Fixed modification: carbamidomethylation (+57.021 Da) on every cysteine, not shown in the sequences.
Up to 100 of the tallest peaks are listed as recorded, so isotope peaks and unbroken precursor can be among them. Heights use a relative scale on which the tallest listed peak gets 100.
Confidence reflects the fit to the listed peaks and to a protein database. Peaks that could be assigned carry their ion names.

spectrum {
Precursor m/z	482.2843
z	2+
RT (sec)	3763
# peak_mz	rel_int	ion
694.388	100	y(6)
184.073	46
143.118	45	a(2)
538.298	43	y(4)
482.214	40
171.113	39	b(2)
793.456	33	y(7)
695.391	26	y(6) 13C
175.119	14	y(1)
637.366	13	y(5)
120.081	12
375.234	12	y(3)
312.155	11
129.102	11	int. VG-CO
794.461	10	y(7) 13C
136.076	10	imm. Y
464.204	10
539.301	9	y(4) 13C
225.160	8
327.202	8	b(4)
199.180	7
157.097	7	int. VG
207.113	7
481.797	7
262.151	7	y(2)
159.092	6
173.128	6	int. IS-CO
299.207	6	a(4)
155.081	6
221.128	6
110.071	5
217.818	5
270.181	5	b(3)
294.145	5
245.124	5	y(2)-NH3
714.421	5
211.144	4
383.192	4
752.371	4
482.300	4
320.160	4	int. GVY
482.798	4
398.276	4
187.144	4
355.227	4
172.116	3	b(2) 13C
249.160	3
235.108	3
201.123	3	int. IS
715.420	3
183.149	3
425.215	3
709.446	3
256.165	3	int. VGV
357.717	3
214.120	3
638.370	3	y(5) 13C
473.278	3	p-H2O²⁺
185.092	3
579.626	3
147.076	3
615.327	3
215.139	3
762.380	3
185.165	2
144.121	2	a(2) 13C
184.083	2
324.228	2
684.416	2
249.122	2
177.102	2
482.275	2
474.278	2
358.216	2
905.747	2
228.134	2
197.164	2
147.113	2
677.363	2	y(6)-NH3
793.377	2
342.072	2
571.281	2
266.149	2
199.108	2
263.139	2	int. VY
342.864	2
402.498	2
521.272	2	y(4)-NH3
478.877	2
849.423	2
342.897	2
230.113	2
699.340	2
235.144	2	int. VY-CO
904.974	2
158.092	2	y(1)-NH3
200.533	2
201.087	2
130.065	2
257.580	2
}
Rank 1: GLVGVYISR
P(correct): 99%
Mods: none | Elemental formula: C44H74N12O12 | Explained intensity: 58% | Bonds covered: 7 of 8 | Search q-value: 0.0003 | Stretches of unproven order: G1-L2

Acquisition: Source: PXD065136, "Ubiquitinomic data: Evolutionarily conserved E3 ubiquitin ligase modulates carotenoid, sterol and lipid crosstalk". Organism: Phaffia rhodozyma. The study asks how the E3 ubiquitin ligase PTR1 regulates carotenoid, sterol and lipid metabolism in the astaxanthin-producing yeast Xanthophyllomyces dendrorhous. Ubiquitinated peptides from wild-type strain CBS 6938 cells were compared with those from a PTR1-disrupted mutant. Sample conditions: strain: CBS 6938; genotype: wild type; material: cells; time: 12 h culture; extract: K-ε-GG ubiquitin remnant peptide enrichment. The digest was prepared with trypsin. Instrument and fragmentation method: Q Exactive HF-X, HCD.